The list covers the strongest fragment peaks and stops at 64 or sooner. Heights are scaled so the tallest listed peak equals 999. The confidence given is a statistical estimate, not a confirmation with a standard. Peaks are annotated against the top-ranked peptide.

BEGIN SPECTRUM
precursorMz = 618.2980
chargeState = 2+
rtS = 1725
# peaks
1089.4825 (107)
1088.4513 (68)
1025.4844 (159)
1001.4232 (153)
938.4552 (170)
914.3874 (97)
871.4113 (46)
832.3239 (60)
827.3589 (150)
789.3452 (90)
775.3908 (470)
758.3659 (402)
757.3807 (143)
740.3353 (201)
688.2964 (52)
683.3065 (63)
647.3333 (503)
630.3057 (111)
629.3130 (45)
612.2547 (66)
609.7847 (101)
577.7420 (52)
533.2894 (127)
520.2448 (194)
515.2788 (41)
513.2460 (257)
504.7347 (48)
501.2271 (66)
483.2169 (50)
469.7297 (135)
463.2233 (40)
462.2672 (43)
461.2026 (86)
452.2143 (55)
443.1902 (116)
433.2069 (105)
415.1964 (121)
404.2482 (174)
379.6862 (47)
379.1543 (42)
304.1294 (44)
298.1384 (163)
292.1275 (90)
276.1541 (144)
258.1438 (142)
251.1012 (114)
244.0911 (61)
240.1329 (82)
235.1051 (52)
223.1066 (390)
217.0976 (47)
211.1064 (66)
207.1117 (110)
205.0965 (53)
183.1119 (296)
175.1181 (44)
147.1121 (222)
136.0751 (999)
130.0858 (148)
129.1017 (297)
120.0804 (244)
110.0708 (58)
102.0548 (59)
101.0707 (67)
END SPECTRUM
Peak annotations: 147.1121 -> y1, 276.1541 -> y2, 404.2482 -> y3, 533.2894 -> y4, 647.3333 -> y5, 775.3908 -> y6, 938.4552 -> y7, 469.7297 -> y7++, 1025.4844 -> y8, 513.2460 -> y8++, 211.1064 -> b2, 298.1384 -> b3, 461.2026 -> b4, 1089.4825 -> b9, 129.1017 -> y1-H2O, 130.0858 -> y1-NH3, 258.1438 -> y2-H2O, 515.2788 -> y4-H2O, 630.3057 -> y5-NH3, 757.3807 -> y6-H2O, 758.3659 -> y6-NH3, 379.6862 -> y6-NH3++, 504.7347 -> y8-NH3++, 443.1902 -> b4-H2O, 183.1119 -> a2, 433.2069 -> a4, 609.7847 -> precursor-NH3++, 223.1066 -> internal SY-CO, 244.0911 -> internal NE, 251.1012 -> internal SY, 292.1275 -> internal YQ, 501.2271 -> internal NEKE, 101.0707 -> immonium Q, 102.0548 -> immonium E, 136.0751 -> immonium Y
Peptide matches:
1) [-17.0265]-QVSYQNEKEK, very high, 99%
PTMs: cyclisation to pyroglutamate on the N-terminus; Calculated monoisotopic mass: 1234.5830 Da; Error: -1.2 ppm; Bond coverage: 8 of 9; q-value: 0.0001; Residues whose order the peaks leave open: Q1-V2

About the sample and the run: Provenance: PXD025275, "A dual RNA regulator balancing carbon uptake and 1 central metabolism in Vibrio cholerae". Species sampled: Vibrio cholerae O1 biovar El Tor str. N16961. Conditions of this sample: material: cell lysate immunoprecipitate; genotype: wild type with SPA-tagged vcdP over-expression plasmid; treatment: anti-FLAG pull-down; medium: LB; time: mid-log phase. Digest: trypsin. Instrument: Q Exactive Plus; fragmentation: HCD.